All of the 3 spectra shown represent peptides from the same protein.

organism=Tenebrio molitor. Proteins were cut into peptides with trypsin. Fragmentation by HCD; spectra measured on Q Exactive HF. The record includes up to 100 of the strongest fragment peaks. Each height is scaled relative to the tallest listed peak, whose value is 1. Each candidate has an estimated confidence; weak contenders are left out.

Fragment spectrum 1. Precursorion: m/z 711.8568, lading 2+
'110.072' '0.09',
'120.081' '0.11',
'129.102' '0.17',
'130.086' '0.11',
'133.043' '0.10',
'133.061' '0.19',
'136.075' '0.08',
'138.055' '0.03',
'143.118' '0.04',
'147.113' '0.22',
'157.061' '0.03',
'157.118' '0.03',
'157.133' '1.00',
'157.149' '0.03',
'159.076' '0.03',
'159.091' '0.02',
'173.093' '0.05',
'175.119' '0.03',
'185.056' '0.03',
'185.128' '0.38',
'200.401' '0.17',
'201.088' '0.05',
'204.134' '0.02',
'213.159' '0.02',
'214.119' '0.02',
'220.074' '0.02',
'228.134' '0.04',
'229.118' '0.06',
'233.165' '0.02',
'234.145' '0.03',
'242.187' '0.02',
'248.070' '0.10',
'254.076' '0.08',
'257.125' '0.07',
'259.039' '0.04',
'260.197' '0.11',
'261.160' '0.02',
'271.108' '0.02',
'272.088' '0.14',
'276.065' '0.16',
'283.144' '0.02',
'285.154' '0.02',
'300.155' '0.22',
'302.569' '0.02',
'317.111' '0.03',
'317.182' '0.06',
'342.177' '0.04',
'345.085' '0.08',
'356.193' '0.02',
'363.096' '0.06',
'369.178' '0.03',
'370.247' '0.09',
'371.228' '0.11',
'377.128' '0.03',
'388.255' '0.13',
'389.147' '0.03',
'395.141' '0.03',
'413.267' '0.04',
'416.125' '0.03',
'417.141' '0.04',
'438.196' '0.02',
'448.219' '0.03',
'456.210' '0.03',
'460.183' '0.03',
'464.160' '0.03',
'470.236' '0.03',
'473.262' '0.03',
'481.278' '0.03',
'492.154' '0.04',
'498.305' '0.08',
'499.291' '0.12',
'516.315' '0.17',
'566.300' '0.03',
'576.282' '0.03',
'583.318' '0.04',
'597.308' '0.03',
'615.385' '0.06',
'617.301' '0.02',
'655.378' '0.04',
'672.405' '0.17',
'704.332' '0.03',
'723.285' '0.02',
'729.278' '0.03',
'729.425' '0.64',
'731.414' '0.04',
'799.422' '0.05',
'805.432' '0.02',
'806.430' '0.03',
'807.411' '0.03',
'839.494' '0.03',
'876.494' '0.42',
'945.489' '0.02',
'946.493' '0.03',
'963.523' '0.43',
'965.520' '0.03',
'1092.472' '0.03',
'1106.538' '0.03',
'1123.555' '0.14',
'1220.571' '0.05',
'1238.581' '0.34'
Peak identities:
a2	157.133
y7	729.425
y9	963.523
y8	876.494
b2	185.128
y11	1238.581
b3	300.155
y1	147.113
y6	672.405
y1-H2O	129.102
y4	516.315
int. DC[Carbamidomethyl]	276.065
y10	1123.555
y3	388.255
y4-NH3	499.291
y3-NH3	371.228
y1-NH3	130.086
immonium F	120.081
y2	260.197
immonium C(cam)	133.043
int. C[Carbamidomethyl]S	248.070
y3-H2O	370.247
y4-H2O	498.305
int. DC[Carbamidomethyl]S-H2O	345.085
int. QQ	257.125
int. ID	229.118
int. DC[Carbamidomethyl]S	363.096
y5	615.385
y11-H2O	1220.571
int. VQ	228.134
int. GGVQ	342.177
y6-NH3	655.378
int. IDC[Carbamidomethyl]	389.147
y9-NH3	946.493
int. C[Carbamidomethyl]SF-H2O	377.128
y9-H2O^2+	473.262
int. C[Carbamidomethyl]SF	395.141
y10-NH3	1106.538
b4	460.183
int. VQQ	356.193
int. GVQ	285.154
int. GGV	214.119
int. C[Carbamidomethyl]S-CO	220.074
y2-H2O	242.187
Matches: {"AIDC[Carbamidomethyl]SFGGVQQLK": "99%"}

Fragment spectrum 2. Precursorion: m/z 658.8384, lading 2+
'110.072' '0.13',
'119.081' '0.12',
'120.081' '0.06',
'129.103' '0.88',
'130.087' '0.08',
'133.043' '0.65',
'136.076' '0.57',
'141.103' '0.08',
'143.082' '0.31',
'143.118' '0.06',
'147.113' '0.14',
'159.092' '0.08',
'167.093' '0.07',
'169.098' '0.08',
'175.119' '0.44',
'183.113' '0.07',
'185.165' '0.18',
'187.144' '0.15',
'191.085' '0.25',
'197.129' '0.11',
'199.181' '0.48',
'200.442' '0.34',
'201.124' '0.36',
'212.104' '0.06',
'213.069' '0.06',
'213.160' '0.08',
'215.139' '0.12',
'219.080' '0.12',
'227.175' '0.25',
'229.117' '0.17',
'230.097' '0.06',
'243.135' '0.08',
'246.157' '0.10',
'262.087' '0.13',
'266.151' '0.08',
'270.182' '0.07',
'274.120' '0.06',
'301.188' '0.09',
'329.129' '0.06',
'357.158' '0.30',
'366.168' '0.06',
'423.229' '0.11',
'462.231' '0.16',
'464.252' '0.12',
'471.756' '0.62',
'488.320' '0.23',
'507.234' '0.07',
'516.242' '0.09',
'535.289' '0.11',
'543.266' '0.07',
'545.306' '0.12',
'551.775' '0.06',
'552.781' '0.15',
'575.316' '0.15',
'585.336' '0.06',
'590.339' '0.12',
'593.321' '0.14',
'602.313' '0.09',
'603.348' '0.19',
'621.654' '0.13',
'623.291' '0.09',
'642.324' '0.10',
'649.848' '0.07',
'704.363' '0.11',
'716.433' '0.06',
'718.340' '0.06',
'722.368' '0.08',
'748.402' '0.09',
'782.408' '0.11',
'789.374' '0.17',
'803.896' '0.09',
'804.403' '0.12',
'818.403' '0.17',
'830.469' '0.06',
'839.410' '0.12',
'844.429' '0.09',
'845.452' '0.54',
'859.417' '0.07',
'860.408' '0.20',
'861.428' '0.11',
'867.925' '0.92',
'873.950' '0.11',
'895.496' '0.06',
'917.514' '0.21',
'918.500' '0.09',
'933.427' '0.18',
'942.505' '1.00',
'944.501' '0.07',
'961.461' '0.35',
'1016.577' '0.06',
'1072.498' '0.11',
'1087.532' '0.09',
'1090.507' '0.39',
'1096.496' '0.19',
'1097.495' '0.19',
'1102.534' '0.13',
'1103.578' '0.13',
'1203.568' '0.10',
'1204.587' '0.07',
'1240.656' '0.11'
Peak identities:
y9	942.505
y1-H2O	129.103
immonium C(cam)	133.043
y9^2+	471.756
immonium Y	136.076
y8	845.452
b3-H2O	357.158
a2	187.144
y1	147.113
y10	1102.534
y4	464.252
b2	215.139
b2-H2O	197.129
y5	535.289
y8^2+	423.229
int. PPNVAY	642.324
y3	301.188
y7	748.402
y1-NH3	130.087
y10^2+	551.775
Matches: {"ITC[Carbamidomethyl]PPNVAYGPK": "99%"}

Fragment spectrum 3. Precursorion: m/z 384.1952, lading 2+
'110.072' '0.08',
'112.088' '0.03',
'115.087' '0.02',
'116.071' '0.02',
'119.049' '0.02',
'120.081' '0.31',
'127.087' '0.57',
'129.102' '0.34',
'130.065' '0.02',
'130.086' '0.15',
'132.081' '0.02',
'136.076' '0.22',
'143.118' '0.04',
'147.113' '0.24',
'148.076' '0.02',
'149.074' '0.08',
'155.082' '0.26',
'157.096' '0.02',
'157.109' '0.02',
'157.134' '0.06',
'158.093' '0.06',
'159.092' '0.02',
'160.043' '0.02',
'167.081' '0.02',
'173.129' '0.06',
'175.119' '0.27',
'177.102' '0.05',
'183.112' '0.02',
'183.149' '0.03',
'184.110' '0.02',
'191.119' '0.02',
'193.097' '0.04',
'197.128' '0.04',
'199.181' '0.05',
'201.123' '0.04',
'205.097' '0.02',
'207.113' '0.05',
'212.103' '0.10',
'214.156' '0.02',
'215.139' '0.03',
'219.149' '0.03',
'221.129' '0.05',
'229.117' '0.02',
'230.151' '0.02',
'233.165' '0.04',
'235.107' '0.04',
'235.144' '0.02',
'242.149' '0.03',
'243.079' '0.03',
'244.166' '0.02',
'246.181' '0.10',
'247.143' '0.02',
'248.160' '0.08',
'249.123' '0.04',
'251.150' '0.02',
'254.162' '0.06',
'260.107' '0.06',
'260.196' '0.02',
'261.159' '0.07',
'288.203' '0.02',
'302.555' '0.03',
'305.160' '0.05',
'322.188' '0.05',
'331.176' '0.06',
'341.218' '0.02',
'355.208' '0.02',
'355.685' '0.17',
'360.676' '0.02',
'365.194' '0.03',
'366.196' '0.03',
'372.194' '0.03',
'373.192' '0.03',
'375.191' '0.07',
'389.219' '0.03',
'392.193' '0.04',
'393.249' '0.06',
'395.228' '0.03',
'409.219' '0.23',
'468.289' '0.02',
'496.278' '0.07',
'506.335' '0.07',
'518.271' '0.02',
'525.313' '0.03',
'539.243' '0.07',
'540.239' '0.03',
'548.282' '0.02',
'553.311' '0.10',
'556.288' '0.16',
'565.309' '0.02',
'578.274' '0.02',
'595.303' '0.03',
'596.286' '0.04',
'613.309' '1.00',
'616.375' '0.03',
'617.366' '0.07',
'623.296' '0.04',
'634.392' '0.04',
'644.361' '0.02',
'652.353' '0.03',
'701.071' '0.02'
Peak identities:
y5	613.309
a2	127.087
immonium F	120.081
y1	175.119
b2	155.082
y3	409.219
y6^2+	355.685
y4	556.288
b3	212.103
parent-H2O^2+	375.191
y1-NH3	158.093
int. GF-CO	177.102
y2-NH3	305.160
int. FS-CO	207.113
y2	322.188
y3-NH3	392.193
int. FS	235.107
y5-NH3	596.286
immonium R-NH3	112.088
y5-H2O	595.303
int. GF	205.097
y1-H2O	157.109
a3	184.110
Matches: {"GPGFSFR": "99%"}

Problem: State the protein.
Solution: peptidylprolyl isomerase (GEV33_012544, A0A8J6LEY9).

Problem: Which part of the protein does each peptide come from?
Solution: GPGFSFR (129-135), ITCPPNVAYGPK (160-171), AIDCSFGGVQQLK (355-367).

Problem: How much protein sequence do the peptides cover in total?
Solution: Of 458 residues, they cover 32 (7%).